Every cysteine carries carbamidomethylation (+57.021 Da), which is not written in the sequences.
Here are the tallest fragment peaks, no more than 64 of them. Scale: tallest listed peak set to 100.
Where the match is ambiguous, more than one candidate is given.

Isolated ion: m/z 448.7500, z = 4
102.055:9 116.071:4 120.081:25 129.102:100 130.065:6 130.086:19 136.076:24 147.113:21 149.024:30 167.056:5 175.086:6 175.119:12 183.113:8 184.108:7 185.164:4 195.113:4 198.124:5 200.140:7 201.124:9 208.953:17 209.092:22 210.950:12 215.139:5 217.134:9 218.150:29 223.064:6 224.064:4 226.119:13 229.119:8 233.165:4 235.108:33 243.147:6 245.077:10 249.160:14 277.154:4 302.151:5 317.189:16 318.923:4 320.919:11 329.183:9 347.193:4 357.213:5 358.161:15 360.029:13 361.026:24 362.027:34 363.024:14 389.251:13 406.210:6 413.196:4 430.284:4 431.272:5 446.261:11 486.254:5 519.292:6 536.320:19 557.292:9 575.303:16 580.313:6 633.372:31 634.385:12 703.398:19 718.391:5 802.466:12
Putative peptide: IN(+0.98)KYLDEIVKEVEAK (99%)
Formula: C81H134N18O27; Theoretical neutral mass: 1790.9666 Da; Explained intensity: 42%; Taxon: Homo sapiens; Measured neutral mass: 1790.971 Da
Peak labels: y_1 147.113 | y_2 218.150 | y_3 347.193 | y_4 446.261 | y_5 575.303 | y_6 703.398 | y_7 802.466 | y_10²⁺ 580.313 | y_12²⁺ 718.391 | b_2 229.119 | b_3 357.213 | b_5²⁺ 317.189 | y_1-H2O 129.102 | y_1-NH3 130.086 | y_2-H2O 200.140 | y_3-H2O 329.183 | y_5-H2O 557.292 | a_2 201.124 | internal LDE 358.161 | internal KEVE 486.254 | E immonium 102.055 | Y immonium 136.076

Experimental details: The sample was prepared from Homo sapiens. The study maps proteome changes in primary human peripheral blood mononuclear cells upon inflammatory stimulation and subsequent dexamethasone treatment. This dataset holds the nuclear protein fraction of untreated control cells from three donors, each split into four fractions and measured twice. Recorded for this sample: material: peripheral blood mononuclear cells; treatment: untreated control; extract: nuclear proteins; method: Q Exactive LC-MS/MS. The protein sample was treated with trypsin for digestion. Fragmentation type: HCD.